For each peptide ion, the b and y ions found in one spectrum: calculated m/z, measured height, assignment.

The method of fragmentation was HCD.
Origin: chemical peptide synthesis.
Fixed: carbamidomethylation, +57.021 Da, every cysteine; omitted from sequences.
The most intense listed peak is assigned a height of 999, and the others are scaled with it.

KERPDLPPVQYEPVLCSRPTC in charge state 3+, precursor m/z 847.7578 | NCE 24
726.878		999 "b12(2+)"
1089.518		770 "y9"
545.263		466 "y9(2+)"
179.048		271 "y1"
580.825		268 "b10(2+)"
662.356		250 "b11(2+)"
1218.561		192 "y10"
893.397		191 "y7"
780.313		164 "y6"
901.932		151 "y15(2+)"
881.480		139 "b15(2+)"
1452.748		131 "b12"
824.938		124 "b14(2+)"
516.795		110 "b9(2+)"
1381.624		110 "y11"
739.410		105 "b6"
755.345		91 "y12(2+)"
1032.584		84 "b9"
626.326		77 "b5"
1083.062		75 "b18(2+)"
958.474		61 "y16(2+)"
620.282		59 "y5"
377.149		56 "y3"
1160.642		51 "b10"
467.261		47 "b8(2+)"
691.316		46 "y11(2+)"
609.784		44 "y10(2+)"
775.404		44 "b13(2+)"
418.735		42 "b7(2+)"
1509.682		37 "y12"
804.879		34 "y13(2+)"
280.096		34 "y2"
1323.706		32 "b11"
961.496		30 "b16(2+)"
992.465		29 "y8"
1182.112		25 "b20(2+)"
447.202		22 "y7(2+)"

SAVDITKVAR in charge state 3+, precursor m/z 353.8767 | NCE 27
451.277		999 "y8(2+)"
574.367		850 "y5"
401.743		773 "y7(2+)"
802.478		453 "y7"
344.229		395 "y6(2+)"
473.319		345 "y4"
159.076		301 "b2"
486.795		297 "y9(2+)"
687.451		286 "y6"
345.224		281 "y3"
287.687		146 "y5(2+)"
246.156		88 "y2"
175.119		77 "y1"
237.163		34 "y4(2+)"
373.172		21 "b4"
258.145		11 "b3"
901.547		7 "y8"
173.116		4 "y3(2+)"

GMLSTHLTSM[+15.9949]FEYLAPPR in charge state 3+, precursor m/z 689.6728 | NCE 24
369.224		999 "y3"
440.262		996 "y4"
716.409		717 "y6"
676.305		558 "b12(2+)"
553.346		535 "y5"
757.836		305 "b13(2+)"
1351.602		181 "b12"
1075.491		176 "b10"
611.783		160 "b11(2+)"
939.975		142 "y16(2+)"
538.249		139 "b10(2+)"
845.452		131 "y7"
883.433		120 "y15(2+)"
814.378		101 "b14(2+)"
1514.665		96 "b13"
358.708		78 "y6(2+)"
841.424		76 "b8"
1222.559		73 "b11"
185.116		72 "y3(2+)"
175.119		70 "y1"
992.520		67 "y8"
189.069		67 "b2"
740.376		42 "b7"
272.172		33 "y2"
302.153		32 "b3"
928.456		32 "b9"

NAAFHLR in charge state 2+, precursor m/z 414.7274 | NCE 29
643.367		999 "y5"
572.330		775 "y4"
175.119		478 "y1"
186.087		405 "b2"
322.187		354 "y5(2+)"
425.262		297 "y3"
357.706		275 "y6(2+)"
257.124		273 "b3"
714.405		199 "y6"
288.203		139 "y2"
286.669		117 "y4(2+)"

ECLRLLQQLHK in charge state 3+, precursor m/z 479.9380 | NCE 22
574.867		999 "y9(2+)"
653.373		748 "y5"
525.314		373 "y4"
654.882		275 "y10(2+)"
518.325		263 "y8(2+)"
147.113		248 "y1"
646.351		188 "b10(2+)"
284.172		96 "y2"
327.190		88 "y5(2+)"
393.221		59 "b6(2+)"